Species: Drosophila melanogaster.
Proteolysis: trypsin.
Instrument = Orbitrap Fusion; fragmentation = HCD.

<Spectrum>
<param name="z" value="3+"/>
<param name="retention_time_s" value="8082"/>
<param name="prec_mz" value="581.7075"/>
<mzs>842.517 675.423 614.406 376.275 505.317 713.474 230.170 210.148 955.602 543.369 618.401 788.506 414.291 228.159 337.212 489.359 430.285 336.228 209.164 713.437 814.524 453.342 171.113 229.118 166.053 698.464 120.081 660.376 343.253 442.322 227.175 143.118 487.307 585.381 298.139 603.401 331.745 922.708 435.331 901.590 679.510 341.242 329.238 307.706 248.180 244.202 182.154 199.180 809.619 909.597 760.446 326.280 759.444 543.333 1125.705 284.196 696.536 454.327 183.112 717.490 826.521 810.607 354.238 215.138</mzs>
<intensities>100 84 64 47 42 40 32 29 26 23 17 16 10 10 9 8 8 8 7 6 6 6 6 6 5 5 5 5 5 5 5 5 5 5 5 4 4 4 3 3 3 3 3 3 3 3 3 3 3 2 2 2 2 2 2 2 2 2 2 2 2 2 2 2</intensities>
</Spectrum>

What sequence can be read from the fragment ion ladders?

Taking the precursor at m/z 581.7075 with its charge of 3+, we get a neutral mass of 1742.101 Da.

The y-ion series, read from the C-terminus, with a start of 19.018 (water plus a proton):
y1 376.275: +357.257 = K(+229.16)
y2 505.317: +129.042 = E
y3 618.401: +113.084 = L/I
y4 675.423: +57.022 = G
y5 788.506: +113.083 = L/I
y6 901.590: +113.084 = L/I
Spacing between the final y ion and MH+: 841.52 = residues left unassigned

Here is the b series, read from the N-terminus and starting from a proton (1.007):
b2 430.285: +429.278 = tentatively L/I + S, or T + V, after taking off the terminal +229.16, order unknown
b3 543.369: +113.084 = L/I
b4 614.406: +71.037 = A
b5 713.474: +99.068 = V
b6 842.517: +129.043 = E
b7 955.602: +113.085 = L/I
b9 1125.705: +170.103 = tentatively A + V, or G + L/I, order unknown
MH+ - H2O - last b ion: 599.39 = residues left unassigned

So far the sequence reads <gap 429.278>LAVELLGLEK[TMT6plex], with masses in place of the unread parts. Read L as L or I.

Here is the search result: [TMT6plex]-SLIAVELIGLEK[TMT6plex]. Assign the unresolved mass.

429.278 Da is [TMT6plex]-SL, whose residues add up to 429.279.
Peptide mass: 1742.096 Da (calculated).

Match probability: 0.98
Fragment assignments: {"376.275": "y1", "505.317": "y2", "618.401": "y3", "675.423": "y4", "788.506": "y5", "901.590": "y6", "430.285": "b2", "543.369": "b3", "614.406": "b4", "713.474": "b5", "842.517": "b6", "955.602": "b7", "1125.705": "b9", "487.307": "y2-H2O", "814.524": "a6", "143.118": "internal AV-CO", "171.113": "internal AV", "199.180": "internal LI-CO", "227.175": "internal LI", "229.118": "internal VE", "284.196": "internal IAV", "230.170": "whole tag"}